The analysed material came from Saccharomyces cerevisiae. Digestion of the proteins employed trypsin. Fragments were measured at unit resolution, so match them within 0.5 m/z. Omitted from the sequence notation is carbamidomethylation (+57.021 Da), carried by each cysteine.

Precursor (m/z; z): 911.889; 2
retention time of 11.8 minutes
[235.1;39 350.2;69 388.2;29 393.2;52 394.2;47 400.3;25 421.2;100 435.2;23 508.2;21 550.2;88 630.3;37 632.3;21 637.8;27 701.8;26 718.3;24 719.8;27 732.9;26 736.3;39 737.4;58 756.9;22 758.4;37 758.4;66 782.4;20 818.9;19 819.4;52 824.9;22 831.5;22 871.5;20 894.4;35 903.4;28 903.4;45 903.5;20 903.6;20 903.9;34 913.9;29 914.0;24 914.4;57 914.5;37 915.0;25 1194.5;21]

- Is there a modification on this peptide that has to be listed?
  No modifications to list.

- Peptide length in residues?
  15 residues long.

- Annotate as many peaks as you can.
  630.3 = y(4) | 758.4 = y(5) | 871.5 = y(6) | 701.8 = y(11)(2+) | 737.4 = y(12)(2+) | 818.9 = y(13)(2+) | 350.2 = b(3) | 421.2 = b(4) | 550.2 = b(5) | 736.3 = b(7) | 718.3 = b(7)-18 | 393.2 = a(4)

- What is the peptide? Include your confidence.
  GEYAEGESEIQHCWK (99%)

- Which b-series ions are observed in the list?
  b3, b4, b5 and b7.